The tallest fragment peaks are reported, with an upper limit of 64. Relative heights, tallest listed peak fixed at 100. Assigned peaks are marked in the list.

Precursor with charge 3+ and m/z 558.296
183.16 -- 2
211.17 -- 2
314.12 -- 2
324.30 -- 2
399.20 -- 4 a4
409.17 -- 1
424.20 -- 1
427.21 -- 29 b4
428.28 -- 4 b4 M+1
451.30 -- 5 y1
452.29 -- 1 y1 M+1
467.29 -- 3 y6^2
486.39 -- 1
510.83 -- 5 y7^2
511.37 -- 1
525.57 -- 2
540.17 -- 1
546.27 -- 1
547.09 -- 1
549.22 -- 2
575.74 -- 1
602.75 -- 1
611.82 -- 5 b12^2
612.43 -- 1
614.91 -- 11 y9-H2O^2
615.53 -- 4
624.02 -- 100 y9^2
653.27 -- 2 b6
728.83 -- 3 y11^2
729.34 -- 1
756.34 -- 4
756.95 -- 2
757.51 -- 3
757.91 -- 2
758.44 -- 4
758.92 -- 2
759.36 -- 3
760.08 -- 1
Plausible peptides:
* SEPIPESNDGPVK[+304.2071], probability 99%
Monoisotopic mass: 1671.8640 Da
Intensity explained: 78%
Source protein: Protein disulfide-isomerase A3 (PDIA3, P30101)
Precursor neutral mass: 1671.866 Da
Order taken from the database: S1-E2, P3-I4, P5-E6, N8-V12

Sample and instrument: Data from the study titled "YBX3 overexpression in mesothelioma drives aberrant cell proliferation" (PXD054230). Sample species: Homo sapiens. Recorded for this sample: material: cultured cells; mixed conditions: mesothelioma patient-derived cell lines 7T, 8T, 13T and healthy primary control cells. The protein sample was treated with trypsin for digestion. Which instrument and fragmentation? Orbitrap Fusion Lumos and CID. Fragment tolerance: 0.5 m/z.